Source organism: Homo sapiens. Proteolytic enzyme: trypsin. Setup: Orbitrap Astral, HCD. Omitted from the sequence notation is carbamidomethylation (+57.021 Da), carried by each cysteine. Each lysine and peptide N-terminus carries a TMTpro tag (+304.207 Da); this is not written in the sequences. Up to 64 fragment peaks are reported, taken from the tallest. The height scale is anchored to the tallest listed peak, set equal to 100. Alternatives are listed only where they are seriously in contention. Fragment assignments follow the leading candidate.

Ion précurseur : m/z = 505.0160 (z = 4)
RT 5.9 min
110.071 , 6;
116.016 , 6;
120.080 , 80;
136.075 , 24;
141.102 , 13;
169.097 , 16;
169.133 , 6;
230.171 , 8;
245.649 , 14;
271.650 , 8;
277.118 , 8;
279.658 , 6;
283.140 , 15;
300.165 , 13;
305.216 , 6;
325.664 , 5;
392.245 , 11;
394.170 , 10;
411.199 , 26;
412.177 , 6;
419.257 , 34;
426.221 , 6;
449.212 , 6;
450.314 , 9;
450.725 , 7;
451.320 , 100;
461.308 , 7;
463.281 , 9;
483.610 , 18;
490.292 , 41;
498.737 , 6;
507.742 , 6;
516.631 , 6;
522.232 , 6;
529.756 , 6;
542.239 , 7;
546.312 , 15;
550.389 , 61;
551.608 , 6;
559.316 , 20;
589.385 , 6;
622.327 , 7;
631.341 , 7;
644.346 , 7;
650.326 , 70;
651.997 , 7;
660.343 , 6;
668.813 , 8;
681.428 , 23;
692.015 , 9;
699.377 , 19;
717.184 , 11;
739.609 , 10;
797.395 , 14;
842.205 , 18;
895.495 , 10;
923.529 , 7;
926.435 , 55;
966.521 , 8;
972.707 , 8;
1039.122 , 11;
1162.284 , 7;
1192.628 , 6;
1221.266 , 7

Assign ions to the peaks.
m/z 120.08: Imm-F
m/z 141.10: int PA-28
m/z 169.10: int PA
m/z 277.12: int FE
m/z 283.14: int PAN
m/z 305.22: tag ion
m/z 411.20: int PANQ
m/z 419.26: b1
m/z 451.32: y1
m/z 490.29: b2
m/z 542.24: int PANQM
m/z 546.31: y7^2+
m/z 550.39: y2
m/z 622.33: a3
m/z 650.33: b3
m/z 681.43: y3
m/z 797.40: b4
m/z 923.53: y5
m/z 926.44: b5

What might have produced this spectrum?
NACFEPANQMVK (prob. 0.99)

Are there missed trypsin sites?
No missed cleavages.

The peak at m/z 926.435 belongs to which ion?
mz=926.435; ion=b5; description=the first 5 residues (NACFE), charge 1+